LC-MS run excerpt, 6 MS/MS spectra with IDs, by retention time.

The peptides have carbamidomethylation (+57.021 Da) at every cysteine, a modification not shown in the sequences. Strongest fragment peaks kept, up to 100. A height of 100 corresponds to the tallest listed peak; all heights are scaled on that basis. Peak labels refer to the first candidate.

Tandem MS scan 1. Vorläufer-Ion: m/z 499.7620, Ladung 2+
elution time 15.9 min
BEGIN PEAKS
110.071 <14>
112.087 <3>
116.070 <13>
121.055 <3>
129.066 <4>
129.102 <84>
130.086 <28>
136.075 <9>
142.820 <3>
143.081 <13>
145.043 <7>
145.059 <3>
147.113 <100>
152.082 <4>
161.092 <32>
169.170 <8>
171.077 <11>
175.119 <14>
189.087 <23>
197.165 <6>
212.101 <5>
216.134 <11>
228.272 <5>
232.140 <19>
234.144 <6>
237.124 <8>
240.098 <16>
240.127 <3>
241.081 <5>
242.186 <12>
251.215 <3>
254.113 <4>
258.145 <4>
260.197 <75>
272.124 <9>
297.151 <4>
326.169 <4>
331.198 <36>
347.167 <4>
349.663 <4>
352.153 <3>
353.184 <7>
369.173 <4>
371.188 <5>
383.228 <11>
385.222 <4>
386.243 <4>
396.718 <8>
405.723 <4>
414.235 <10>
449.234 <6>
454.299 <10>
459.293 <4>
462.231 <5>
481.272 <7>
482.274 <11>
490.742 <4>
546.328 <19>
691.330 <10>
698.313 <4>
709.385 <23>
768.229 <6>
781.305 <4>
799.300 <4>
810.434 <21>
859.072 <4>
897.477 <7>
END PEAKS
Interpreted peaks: [(129.102, "y1-H2O"), (130.086, "y1-NH3"), (136.075, "imm. Y"), (147.113, "y1"), (161.092, "a2"), (171.077, "b2-H2O"), (189.087, "b2"), (216.134, "y2-H2O"), (234.144, "y2"), (272.124, "b3-H2O"), (331.198, "y3"), (352.153, "int STY"), (396.718, "y7-H2O^2"), (405.723, "y7^2"), (449.234, "y8^2"), (459.293, "y4"), (546.328, "y5"), (709.385, "y6"), (810.434, "y7"), (897.477, "y8")]
Putative peptide: TSTYSKPSK
Match confidence: near certain, 99%

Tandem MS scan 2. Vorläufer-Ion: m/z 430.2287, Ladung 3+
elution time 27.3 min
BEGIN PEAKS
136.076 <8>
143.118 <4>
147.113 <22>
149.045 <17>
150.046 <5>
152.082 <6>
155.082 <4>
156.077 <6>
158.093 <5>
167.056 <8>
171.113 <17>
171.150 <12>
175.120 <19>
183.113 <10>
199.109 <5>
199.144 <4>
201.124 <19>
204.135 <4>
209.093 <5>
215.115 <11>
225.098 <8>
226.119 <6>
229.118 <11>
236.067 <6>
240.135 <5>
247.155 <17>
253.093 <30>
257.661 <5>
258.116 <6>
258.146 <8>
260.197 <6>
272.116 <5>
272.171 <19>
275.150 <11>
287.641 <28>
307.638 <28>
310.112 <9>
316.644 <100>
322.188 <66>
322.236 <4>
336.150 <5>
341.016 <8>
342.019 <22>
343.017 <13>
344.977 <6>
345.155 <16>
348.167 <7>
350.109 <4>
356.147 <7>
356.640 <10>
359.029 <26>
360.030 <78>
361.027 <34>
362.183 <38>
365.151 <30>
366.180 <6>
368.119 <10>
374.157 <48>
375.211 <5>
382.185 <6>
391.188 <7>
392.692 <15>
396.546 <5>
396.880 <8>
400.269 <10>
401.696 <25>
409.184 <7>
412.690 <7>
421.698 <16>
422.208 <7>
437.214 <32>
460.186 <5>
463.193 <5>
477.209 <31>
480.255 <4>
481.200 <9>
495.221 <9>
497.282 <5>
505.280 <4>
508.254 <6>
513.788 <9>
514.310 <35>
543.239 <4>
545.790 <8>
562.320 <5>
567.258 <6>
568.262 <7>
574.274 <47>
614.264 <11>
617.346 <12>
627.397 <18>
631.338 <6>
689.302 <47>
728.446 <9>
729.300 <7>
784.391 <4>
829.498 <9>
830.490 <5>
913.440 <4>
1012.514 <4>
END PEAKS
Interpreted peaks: [(158.093, "y1-NH3"), (171.113, "a2"), (175.120, "y1"), (199.109, "b2"), (257.661, "y4^2"), (272.171, "y2"), (396.546, "y11^3"), (400.269, "y3"), (460.186, "b5"), (480.255, "y8-NH3^2"), (497.282, "y4-NH3"), (513.788, "y10-CH4SO^2"), (514.310, "y4"), (545.790, "y10^2"), (627.397, "y5"), (728.446, "y6"), (829.498, "y7")]
Putative peptide: TPGGM[Oxidation]TTLNKPR
Match confidence: very likely, 90%

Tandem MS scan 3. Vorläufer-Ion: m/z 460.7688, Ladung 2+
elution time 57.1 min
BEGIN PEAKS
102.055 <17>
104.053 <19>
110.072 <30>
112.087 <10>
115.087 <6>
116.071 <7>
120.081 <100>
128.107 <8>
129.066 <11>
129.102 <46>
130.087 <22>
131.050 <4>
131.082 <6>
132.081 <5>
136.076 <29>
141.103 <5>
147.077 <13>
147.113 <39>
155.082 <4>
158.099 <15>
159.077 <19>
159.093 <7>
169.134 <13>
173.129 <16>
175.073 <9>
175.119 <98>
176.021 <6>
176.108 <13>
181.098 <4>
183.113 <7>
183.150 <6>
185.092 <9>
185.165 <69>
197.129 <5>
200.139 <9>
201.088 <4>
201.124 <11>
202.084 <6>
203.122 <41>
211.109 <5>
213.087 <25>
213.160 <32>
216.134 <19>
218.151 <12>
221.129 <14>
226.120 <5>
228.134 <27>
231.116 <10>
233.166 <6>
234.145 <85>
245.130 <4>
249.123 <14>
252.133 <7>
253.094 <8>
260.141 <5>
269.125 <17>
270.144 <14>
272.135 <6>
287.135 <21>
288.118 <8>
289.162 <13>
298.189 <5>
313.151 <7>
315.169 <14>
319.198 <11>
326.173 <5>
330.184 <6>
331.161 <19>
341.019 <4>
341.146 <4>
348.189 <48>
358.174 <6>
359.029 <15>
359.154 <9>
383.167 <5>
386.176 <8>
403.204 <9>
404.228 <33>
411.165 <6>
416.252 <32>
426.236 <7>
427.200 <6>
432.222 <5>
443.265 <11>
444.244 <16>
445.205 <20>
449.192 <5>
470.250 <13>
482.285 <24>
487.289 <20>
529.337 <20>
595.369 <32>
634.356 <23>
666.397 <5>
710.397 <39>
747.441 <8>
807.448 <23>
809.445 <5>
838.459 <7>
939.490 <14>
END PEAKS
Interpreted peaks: [(110.072, "imm. H"), (112.087, "imm. R-NH3"), (175.119, "y1"), (183.150, "a2"), (298.189, "y5^2"), (326.173, "b3"), (404.228, "y7^2"), (482.285, "y4"), (595.369, "y5"), (710.397, "y6"), (807.448, "y7")]
Putative peptide: IPDIGHIR
Match confidence: near certain, 99%

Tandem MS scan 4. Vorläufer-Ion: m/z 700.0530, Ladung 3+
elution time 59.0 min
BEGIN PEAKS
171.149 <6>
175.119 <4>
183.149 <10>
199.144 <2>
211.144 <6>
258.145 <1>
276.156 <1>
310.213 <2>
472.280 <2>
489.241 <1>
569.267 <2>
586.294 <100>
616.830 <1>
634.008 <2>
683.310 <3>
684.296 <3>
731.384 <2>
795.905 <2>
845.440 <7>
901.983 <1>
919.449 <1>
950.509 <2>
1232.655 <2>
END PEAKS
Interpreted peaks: [(171.149, "a2"), (199.144, "b2"), (258.145, "y2-H2O"), (276.156, "y2"), (472.280, "y4"), (616.830, "y10^2"), (634.008, "y17^3"), (731.384, "y13^2"), (795.905, "y14^2"), (845.440, "y15^2"), (901.983, "y16^2"), (950.509, "y17^2"), (1232.655, "y10")]
Putative peptide: VVPIVETGAPYKKDEPVEK
Match confidence: very likely, 90%

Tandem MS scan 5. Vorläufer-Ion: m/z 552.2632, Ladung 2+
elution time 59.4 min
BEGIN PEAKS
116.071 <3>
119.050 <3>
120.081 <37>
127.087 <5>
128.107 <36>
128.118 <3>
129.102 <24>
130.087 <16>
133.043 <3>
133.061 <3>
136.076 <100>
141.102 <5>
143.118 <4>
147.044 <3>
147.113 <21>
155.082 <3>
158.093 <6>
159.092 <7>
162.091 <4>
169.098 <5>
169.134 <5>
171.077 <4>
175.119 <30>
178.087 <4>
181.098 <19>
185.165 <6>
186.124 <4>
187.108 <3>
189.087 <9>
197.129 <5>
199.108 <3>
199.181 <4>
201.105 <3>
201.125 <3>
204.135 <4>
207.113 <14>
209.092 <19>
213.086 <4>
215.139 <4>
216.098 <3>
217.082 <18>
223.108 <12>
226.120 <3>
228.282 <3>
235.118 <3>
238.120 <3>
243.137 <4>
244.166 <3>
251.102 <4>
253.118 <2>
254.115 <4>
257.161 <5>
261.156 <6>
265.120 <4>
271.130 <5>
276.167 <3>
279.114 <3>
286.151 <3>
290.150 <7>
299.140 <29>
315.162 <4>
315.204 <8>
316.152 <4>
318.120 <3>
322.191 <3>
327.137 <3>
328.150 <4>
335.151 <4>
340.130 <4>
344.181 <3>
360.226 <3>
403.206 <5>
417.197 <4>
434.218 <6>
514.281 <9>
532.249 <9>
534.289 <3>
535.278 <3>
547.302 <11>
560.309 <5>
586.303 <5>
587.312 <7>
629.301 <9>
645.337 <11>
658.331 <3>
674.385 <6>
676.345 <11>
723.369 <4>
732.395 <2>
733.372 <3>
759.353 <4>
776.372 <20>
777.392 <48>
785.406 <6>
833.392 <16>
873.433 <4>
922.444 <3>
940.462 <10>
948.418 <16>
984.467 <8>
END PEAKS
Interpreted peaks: [(133.043, "imm. C(cam)"), (136.076, "imm. Y"), (158.093, "y1-NH3"), (175.119, "y1"), (299.140, "a2"), (318.120, "y2-NH3"), (327.137, "b2"), (335.151, "y2"), (344.181, "int TEL"), (417.197, "y3-NH3"), (434.218, "y3"), (547.302, "y4"), (658.331, "y5-H2O"), (676.345, "y5"), (777.392, "y6"), (922.444, "y7-H2O"), (940.462, "y7")]
Putative peptide: YYTELVCR
Match confidence: near certain, 99%

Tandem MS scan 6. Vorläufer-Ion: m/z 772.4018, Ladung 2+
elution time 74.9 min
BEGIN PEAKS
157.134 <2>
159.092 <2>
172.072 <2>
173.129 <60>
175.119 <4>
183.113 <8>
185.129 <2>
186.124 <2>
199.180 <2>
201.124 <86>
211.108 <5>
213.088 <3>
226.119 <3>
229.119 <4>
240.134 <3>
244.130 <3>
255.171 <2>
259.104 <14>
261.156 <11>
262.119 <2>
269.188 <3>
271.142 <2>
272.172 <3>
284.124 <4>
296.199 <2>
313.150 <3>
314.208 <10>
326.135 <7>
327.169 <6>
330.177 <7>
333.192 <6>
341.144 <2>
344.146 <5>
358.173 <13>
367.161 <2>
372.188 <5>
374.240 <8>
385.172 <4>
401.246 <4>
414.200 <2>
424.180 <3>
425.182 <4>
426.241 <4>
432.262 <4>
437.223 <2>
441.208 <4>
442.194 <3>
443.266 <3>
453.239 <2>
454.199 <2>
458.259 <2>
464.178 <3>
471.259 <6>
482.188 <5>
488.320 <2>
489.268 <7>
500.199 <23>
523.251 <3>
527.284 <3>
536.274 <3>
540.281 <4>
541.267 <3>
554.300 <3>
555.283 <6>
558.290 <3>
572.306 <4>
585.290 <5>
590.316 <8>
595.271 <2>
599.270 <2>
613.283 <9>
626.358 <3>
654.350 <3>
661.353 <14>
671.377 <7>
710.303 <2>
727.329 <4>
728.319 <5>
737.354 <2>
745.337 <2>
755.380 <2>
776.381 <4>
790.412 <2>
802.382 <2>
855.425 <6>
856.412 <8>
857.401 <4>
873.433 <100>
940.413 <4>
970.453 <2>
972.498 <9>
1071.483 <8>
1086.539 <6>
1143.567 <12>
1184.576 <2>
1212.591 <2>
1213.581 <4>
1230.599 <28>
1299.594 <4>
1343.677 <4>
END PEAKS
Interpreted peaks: [(172.072, "int GN"), (173.129, "a2"), (183.113, "b2-H2O"), (201.124, "b2"), (213.088, "int PD"), (229.119, "int DI"), (244.130, "y2-NH3"), (259.104, "int SGN"), (261.156, "y2"), (271.142, "int GNV"), (284.124, "int PDA"), (296.199, "b3-H2O"), (314.208, "b3"), (358.173, "int SGNV"), (372.188, "int ISGN"), (374.240, "y3"), (385.172, "int PDAT"), (437.223, "y8^2"), (458.259, "b5"), (471.259, "y4-H2O"), (489.268, "y4"), (500.199, "int PDATD"), (554.300, "b6-H2O"), (555.283, "b6-NH3"), (572.306, "b6"), (590.316, "y5"), (613.283, "int PDATDI"), (654.350, "b7-NH3"), (661.353, "y6"), (671.377, "b7"), (776.381, "y7"), (855.425, "y8-H2O"), (856.412, "y8-NH3"), (873.433, "y8"), (972.498, "y9"), (1086.539, "y10"), (1143.567, "y11"), (1212.591, "y12-H2O"), (1213.581, "y12-NH3"), (1230.599, "y12"), (1343.677, "y13")]
Putative peptide: SLISGNVPDATDINK
Match confidence: near certain, 99%

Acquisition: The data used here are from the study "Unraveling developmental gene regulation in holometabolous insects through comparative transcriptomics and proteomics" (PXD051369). Source organism: Bombyx mori. Sample conditions: material: whole animal; time: egg, freshly laid (white); stage: egg. Peptides were generated by digestion with trypsin. Measured on Orbitrap Exploris 480 (HCD).